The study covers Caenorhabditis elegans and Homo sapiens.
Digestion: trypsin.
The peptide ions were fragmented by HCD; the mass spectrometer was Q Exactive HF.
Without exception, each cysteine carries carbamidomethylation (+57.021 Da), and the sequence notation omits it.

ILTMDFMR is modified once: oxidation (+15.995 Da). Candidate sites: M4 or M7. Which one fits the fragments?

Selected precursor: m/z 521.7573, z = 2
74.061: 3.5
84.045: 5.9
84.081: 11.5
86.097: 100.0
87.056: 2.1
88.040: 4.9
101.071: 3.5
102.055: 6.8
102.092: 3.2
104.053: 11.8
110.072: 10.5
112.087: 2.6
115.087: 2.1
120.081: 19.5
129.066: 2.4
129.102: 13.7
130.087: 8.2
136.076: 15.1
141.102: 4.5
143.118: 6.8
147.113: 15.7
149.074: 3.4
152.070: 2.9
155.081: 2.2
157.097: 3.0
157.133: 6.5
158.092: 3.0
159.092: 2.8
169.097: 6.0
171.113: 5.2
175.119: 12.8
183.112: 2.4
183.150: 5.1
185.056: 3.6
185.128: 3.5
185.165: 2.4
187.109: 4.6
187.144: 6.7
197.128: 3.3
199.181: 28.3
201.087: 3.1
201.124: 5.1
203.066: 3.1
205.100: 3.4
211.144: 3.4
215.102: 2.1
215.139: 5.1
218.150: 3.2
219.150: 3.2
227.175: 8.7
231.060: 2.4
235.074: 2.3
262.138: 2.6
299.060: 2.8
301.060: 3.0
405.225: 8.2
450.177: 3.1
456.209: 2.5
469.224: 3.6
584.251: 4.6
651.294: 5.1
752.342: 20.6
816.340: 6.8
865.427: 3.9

The fragment evidence, y3 at 469.224 and y4 at 584.251, agrees with M7 but not with M4. Answer: M7 (ILTMDFM(+15.99)R).

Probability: 0.95
Assigned peaks:
  175.119 y1 +R
  469.224 y3 +FM(+15.99)
  584.251 y4 +D
  816.340 y6 +TM
  227.175 b2 +IL
  158.092 y1-NH3
  405.225 y3-CH4SO
  651.294 y5-CH4SO
  752.342 y6-CH4SO
  865.427 y7-CH4SO
  456.209 y7-H2O++
  199.181 a2
  187.144 int. LT-CO
  197.128 int. LT-H2O
  215.139 int. LT
  74.061 immonium T
  86.097 immonium L/I
  88.040 immonium D
  104.053 immonium M
  112.087 immonium R-NH3
  120.081 immonium F